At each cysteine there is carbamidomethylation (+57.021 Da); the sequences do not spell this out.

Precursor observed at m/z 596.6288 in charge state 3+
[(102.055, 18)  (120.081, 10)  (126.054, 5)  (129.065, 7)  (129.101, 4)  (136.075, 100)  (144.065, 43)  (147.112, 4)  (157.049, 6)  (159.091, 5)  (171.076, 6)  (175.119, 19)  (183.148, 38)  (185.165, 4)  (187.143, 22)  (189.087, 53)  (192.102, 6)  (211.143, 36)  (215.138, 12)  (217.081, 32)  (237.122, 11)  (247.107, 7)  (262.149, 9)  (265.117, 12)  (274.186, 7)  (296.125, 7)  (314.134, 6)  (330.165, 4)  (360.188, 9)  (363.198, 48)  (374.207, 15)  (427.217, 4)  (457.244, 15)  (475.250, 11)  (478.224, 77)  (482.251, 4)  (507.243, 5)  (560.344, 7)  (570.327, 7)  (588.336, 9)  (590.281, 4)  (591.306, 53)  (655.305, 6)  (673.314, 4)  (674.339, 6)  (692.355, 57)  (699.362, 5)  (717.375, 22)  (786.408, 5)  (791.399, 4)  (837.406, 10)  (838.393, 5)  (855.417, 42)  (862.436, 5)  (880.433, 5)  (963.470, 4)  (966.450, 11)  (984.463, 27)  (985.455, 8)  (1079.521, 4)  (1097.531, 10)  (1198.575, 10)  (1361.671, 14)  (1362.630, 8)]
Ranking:
1. DTPLYTLEYTLDTSR | 0.99
Mods: none
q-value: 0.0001
Residues the ladder does not order: D1-T2, T6-L7
Explained peaks:
mz,ion
102.055,E immonium
136.075,Y immonium
175.119,y(1)
183.148,internal-PL-CO
187.143,internal-TL-CO
189.087,a(2)
211.143,internal-PL
215.138,internal-TL
217.081,b(2)
237.122,internal-YT-CO
247.107,internal-YT-H2O
262.149,y(2)
265.117,internal-YT
296.125,b(3)-H2O
314.134,b(3)
330.165,internal-TLD
363.198,y(3)
374.207,internal-PLY
427.217,b(4)
475.250,internal-TPLY
478.224,y(4)
507.243,internal-YTLE
588.336,internal-PLYTL
590.281,b(5)
591.306,y(5)
673.314,b(6)-H2O
674.339,y(6)-H2O
692.355,y(6)
717.375,internal-PLYTLE
786.408,y(13) 2+
837.406,y(7)-H2O
838.393,y(7)-NH3
855.417,y(7)
966.450,y(8)-H2O
984.463,y(8)

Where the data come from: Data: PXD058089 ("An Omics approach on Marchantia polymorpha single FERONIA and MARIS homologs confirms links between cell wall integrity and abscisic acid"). The sample originates from Marchantia polymorpha. Sample details: run type: fraction series; material: thallus with rhizoids; pooled conditions: Tak-1, Tak-2, Mpfer-1, Mpmri-1; extract: strong cation exchange fractionation; fraction: SCX fraction 5. enzyme=trypsin. Mass spectrometer Q Exactive Plus, fragmentation HCD.